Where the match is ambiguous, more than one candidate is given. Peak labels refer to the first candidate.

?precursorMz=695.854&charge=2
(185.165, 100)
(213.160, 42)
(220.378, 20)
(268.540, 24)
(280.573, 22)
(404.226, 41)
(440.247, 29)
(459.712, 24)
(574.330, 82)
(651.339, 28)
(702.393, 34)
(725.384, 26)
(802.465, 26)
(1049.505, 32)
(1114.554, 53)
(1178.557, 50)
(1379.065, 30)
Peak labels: a2 (185.165); b2 (213.160); y3 (404.226); y5 (574.330); y6 (702.393); y9 (1049.505); y10-CH4SO (1114.554); y10 (1178.557)
Putative IDs:
* IVEEM(+15.99)AQGLTQR, probability 90%
Calculated monoisotopic mass: 1389.6922 Da
Bonds covered: 5 of 11
Source protein: Probable S-adenosylmethionine synthase (mat, O67275)
Residues the ladder does not order: I1-V2, E4-A6, G8-L9, T10-R12

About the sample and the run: Organism: Aquifex aeolicus. Sample conditions: strain: VF5; material: cells; medium: SME mineral medium with H2/CO2 and thiosulfate; time: late exponential phase; extract: soluble fraction. Proteolysis: trypsin. Instrument and fragmentation method: Q Exactive, HCD.